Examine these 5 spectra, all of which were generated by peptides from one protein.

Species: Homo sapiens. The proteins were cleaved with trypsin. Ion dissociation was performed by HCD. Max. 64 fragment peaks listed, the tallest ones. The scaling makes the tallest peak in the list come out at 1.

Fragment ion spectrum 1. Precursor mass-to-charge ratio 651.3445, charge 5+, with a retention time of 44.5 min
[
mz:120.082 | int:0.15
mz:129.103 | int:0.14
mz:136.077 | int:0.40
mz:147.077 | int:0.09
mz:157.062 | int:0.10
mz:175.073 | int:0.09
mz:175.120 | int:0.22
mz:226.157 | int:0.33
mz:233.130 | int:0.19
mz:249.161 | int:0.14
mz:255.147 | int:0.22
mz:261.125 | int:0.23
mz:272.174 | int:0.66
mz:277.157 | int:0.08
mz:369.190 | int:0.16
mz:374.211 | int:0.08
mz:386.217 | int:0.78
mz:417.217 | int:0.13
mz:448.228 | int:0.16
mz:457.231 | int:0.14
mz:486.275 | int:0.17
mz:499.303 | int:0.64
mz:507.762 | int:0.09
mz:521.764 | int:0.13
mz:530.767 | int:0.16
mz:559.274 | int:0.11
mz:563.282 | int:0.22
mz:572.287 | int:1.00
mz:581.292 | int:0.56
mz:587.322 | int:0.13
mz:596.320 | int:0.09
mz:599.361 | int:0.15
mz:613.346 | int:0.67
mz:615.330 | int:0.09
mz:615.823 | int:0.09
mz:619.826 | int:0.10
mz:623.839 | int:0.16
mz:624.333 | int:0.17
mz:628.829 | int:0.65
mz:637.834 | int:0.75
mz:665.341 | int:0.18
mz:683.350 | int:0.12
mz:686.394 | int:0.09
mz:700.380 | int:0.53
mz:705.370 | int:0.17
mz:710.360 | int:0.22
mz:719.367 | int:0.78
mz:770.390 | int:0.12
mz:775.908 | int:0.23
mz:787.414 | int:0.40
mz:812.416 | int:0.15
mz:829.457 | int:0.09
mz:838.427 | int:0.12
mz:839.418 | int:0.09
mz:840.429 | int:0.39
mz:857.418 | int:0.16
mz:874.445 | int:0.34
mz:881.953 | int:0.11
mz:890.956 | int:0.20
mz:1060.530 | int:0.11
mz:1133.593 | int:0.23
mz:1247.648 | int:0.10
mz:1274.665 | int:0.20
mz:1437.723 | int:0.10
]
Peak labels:
imm(F) 120.08
imm(Y) 136.08
SS-CO internal 147.08
SS-H2O internal 157.06
SS internal 175.07
y1 175.12
PK internal 226.16
PY-CO internal 233.13
LY-CO internal 249.16
y2-NH3 255.15
PY internal 261.13
y2 272.17
LY internal 277.16
y3-NH3 369.19
PYI internal 374.21
y3 386.22
b7-H2O++ 448.23
b7++ 457.23
PKPY internal 486.28
y4 499.30
b8-H2O++ 521.76
b8++ 530.77
b9-H2O++ 572.29
b9++ 581.29
y5-NH3 596.32
PKPYI internal 599.36
y5 613.35
y11++ 624.33
b10-H2O++ 628.83
b10++ 637.83
b5 665.34
y6-NH3 683.35
PKPYIS internal 686.39
y6 700.38
b11-H2O++ 710.36
b11++ 719.37
y7-NH3 770.39
b12++ 775.91
y7 787.41
b6 812.42
b13++ 840.43
y8-NH3 857.42
y8 874.45
b14-H2O++ 881.95
b14++ 890.96
b8 1060.53
b18++ 1133.59
y11 1247.65
b10 1274.67
b11 1437.72
Possible sequences:
#1 EEIRHFTFTLYLETPKPYISSSNLNPR - very strong, 99%

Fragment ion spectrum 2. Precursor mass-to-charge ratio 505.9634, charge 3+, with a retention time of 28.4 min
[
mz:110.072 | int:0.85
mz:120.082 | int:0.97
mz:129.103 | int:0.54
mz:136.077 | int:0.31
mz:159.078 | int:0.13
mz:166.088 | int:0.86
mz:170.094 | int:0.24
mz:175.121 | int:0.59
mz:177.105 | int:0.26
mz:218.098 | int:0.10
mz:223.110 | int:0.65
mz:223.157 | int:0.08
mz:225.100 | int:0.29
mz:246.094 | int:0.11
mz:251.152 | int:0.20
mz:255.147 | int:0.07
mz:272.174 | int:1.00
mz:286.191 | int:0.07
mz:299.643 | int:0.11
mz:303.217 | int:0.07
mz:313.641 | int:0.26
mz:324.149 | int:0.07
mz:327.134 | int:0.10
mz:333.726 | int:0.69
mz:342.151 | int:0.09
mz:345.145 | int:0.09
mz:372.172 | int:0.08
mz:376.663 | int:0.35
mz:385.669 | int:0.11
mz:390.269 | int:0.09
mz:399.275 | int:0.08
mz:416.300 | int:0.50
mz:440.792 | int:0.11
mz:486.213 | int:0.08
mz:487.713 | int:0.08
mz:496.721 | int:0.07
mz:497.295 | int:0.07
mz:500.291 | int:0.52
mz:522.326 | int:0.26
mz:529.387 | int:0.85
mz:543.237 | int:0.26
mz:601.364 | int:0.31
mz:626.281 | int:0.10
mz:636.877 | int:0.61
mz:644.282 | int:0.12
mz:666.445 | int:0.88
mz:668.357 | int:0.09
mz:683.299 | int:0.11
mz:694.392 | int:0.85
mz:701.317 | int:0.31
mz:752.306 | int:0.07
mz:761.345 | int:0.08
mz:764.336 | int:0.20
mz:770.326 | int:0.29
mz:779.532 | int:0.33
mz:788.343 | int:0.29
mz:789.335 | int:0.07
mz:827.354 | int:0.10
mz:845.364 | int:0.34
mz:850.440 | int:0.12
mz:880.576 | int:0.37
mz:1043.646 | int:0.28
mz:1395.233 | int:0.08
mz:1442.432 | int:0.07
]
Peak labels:
imm(H) 110.07
imm(Y) 136.08
GT internal 159.08
y1 175.12
LH-CO internal 223.16
LH internal 251.15
y2-NH3 286.19
y2 303.22
y5++ 333.73
DAGT internal 345.15
y6++ 390.27
y3-NH3 399.28
y3 416.30
y7++ 440.79
p-NH3+++ 500.29
y8++ 522.33
y4 529.39
y10++ 601.36
y11++ 636.88
y5 666.45
y12++ 694.39
y6 779.53
b8 850.44
y7 880.58
y8 1043.65
Possible sequences:
#1 KDAGTYTLHIIKR - very strong, 99%

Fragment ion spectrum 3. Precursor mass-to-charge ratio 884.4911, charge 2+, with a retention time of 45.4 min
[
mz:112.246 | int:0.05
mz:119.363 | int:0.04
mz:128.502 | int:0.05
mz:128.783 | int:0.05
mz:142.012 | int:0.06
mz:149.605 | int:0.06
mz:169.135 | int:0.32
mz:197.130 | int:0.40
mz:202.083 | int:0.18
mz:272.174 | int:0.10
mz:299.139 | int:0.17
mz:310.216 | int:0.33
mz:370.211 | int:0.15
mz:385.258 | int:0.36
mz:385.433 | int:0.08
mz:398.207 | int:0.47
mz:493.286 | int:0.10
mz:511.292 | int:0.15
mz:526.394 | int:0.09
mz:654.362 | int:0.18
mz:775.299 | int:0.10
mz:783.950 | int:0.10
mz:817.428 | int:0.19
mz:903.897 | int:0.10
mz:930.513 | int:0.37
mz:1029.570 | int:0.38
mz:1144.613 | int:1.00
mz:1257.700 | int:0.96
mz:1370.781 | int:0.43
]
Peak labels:
PV-CO internal 169.14
PV internal 197.13
b2 202.08
y2 272.17
b3 299.14
PVI internal 310.22
a4 370.21
y3 385.26
b4 398.21
b5-H2O 493.29
b5 511.29
y6 654.36
y14++ 783.95
y7 817.43
y8 930.51
y9 1029.57
y10 1144.61
y11 1257.70
y12 1370.78
Possible sequences:
#1 SNPVILN(deam)VLYGPDLPR - very strong, 99%

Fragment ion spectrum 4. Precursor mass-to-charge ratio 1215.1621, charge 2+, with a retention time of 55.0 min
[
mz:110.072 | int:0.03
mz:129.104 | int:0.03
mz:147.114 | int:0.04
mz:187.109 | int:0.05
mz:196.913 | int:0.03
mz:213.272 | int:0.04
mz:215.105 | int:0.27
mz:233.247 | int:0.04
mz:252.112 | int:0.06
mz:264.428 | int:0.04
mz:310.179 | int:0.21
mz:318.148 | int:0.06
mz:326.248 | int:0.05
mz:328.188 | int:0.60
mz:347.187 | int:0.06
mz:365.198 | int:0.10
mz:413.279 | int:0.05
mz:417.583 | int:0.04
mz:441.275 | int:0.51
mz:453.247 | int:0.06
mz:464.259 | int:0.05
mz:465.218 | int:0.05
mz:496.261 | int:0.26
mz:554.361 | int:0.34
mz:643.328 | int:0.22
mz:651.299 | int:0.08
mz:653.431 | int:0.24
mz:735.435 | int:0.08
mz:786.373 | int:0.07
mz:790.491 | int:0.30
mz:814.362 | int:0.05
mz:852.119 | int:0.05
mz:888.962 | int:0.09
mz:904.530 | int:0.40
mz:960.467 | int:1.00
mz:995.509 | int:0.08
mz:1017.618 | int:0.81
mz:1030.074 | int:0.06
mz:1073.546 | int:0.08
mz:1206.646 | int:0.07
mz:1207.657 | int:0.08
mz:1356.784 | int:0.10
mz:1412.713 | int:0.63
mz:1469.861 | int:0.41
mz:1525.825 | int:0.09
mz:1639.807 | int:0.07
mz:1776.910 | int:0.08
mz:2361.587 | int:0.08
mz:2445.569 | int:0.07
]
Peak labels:
imm(H) 110.07
y1-H2O 129.10
y1 147.11
a2 187.11
b2 215.11
HN internal 252.11
y2 310.18
PGY internal 318.15
VLL internal 326.25
b3 328.19
HNL internal 365.20
a4 413.28
b4 441.28
NLPQ internal 453.25
PGYF internal 465.22
y3 496.26
b5 554.36
y4 643.33
PGYFW internal 651.30
b6 653.43
b13++ 735.44
b7 790.49
PGYFWY internal 814.36
y14++ 888.96
b8 904.53
y7 960.47
b9 1017.62
y8 1073.55
p-NH3++ 1206.65
b12 1356.78
y11 1412.71
b13 1469.86
y14 1776.91
Possible sequences:
#1 DVLLLVHNLPQNLPGYFWYK - very strong, 99%

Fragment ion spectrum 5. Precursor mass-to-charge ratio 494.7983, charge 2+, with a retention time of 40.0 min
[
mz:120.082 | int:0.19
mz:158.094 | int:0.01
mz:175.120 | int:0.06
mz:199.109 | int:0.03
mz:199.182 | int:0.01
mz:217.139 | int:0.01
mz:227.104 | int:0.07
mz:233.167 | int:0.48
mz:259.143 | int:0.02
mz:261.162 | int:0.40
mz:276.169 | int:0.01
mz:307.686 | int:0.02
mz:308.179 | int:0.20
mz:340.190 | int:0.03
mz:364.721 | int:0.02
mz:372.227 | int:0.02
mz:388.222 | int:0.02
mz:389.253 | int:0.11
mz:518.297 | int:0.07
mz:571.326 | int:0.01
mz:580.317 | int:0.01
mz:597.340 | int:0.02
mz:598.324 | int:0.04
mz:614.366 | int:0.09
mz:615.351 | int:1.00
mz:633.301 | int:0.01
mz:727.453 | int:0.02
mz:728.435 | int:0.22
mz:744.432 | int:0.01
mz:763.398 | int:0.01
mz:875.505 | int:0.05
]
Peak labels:
imm(F) 120.08
y1-NH3 158.09
y1 175.12
PQ(deam)-CO internal 199.11
PQ(deam) internal 227.10
a2 233.17
y2-NH3 259.14
b2 261.16
y2 276.17
y5++ 308.18
IPQ(deam) internal 340.19
y6++ 364.72
y3-NH3 372.23
y3 389.25
y4 518.30
y5-H2O 597.34
y5-NH3 598.32
y5 615.35
y6 728.44
y7 875.51
Possible sequences:
#1 LFIPQ(deam)ITR - very strong, 99%

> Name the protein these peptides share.
Pregnancy-specific beta-1-glycoprotein 9 (PSG9, Q00887).

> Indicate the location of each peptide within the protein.
DVLLLVHNLPQNLPGYFWYK (50-69), KDAGTYTLHIIKR (115-127), EEIRHFTFTLYLETPKPYISSSNLNPR (133-159), SNPVILNVLYGPDLPR (321-336), LFIPQITR (379-386).

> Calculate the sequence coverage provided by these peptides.
84 of 426 residues; coverage 20%.